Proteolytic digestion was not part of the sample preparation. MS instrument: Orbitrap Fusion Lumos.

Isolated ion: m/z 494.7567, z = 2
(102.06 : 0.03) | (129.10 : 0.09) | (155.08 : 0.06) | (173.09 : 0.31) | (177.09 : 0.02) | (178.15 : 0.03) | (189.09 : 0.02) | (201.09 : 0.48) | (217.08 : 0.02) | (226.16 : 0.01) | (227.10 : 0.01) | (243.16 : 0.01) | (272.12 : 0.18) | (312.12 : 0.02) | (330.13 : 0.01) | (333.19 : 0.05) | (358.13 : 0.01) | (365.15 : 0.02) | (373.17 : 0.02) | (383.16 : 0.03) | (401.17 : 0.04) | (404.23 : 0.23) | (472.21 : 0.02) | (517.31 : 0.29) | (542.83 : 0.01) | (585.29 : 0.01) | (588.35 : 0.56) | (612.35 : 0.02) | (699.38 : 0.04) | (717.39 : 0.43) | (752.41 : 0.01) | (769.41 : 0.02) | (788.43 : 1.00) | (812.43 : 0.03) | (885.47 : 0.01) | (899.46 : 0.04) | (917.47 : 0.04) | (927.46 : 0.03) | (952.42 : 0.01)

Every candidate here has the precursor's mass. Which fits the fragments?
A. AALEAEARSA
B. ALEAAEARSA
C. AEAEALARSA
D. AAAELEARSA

C. Matched fragment ions of the b and y series: 7 for A, 7 for B, 15 for C and 7 for D.

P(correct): 0.99
Marked peaks:
mz,ion
177.09,y2
333.19,y3
404.23,y4
517.31,y5
588.35,y6
717.39,y7
788.43,y8
917.47,y9
201.09,b2
272.12,b3
401.17,b4
472.21,b5
585.29,b6
812.43,b8
899.46,b9
699.38,y7-H2O
383.16,b4-H2O
173.09,a2
373.17,a4
312.12,internal EAE-H2O
330.13,internal EAE
102.06,immonium E